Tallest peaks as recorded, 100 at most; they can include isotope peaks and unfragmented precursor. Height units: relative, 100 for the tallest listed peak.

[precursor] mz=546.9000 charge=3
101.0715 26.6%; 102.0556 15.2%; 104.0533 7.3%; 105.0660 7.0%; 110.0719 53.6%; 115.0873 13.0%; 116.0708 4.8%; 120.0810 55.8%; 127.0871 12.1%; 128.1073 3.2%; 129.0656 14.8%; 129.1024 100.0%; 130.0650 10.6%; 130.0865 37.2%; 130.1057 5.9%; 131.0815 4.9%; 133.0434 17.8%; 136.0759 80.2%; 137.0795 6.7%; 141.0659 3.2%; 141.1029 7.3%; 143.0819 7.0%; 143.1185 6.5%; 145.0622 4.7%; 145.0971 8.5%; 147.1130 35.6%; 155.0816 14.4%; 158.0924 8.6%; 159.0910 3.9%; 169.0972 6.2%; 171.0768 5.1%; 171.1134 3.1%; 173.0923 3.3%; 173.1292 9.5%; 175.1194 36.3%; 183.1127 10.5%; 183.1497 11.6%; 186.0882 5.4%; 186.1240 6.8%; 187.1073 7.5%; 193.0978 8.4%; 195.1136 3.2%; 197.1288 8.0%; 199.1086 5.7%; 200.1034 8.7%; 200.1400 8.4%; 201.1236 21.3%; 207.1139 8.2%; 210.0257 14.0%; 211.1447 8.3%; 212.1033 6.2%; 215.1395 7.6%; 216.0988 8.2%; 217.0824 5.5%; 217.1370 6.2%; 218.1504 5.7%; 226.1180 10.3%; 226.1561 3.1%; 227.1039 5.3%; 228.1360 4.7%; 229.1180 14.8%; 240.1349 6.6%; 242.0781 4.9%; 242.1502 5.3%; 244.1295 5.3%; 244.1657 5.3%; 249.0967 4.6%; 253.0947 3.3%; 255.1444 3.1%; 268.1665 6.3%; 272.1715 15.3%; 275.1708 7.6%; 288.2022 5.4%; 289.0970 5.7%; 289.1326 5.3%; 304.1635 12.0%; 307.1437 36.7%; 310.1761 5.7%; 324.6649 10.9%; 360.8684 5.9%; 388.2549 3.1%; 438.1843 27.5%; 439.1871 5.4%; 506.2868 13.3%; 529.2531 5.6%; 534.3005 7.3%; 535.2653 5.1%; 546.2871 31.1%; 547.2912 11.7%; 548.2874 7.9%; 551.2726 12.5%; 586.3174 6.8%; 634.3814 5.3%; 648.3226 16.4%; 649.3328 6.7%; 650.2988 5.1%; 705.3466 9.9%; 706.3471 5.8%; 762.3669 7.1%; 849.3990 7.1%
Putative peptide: IDTC[+57.0215]QGDSGGPLMC[+57.0215]K 0.99
Molecular formula: C64H107N19O25S3
Calculated mass: 1637.6848 Da
Error: -4.0 ppm
Matched intensity: 35%
Cleavages seen: 9 of 14
Source protein: Acrosin (ACR, P10323)
Protein positions: 233-247
Peak assignments: 129.1024 y1-18, 130.0865 y1-17, 307.1437 y2, 147.1130 y1, 438.1843 y3, 101.0715 immonium Q, 201.1236 a2, 133.0434 immonium C(cam), 648.3226 y5, 229.1180 b2, 551.2726 y4, 324.6649 y5^2+, 705.3466 y6, 104.0533 immonium M, 762.3669 y7, 849.3990 y8, 268.1665 GPL internal, 212.1033 GGP internal, 130.1057 y1-18 iso1, 706.3471 y6 iso1, 439.1871 y3 iso1, 289.1326 y2-18

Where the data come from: The origin of the sample is Homo sapiens. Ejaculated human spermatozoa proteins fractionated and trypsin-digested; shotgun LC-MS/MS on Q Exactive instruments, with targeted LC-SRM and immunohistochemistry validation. Sample details: material: ejaculated spermatozoa. Digestion enzyme: trypsin. These are HCD spectra.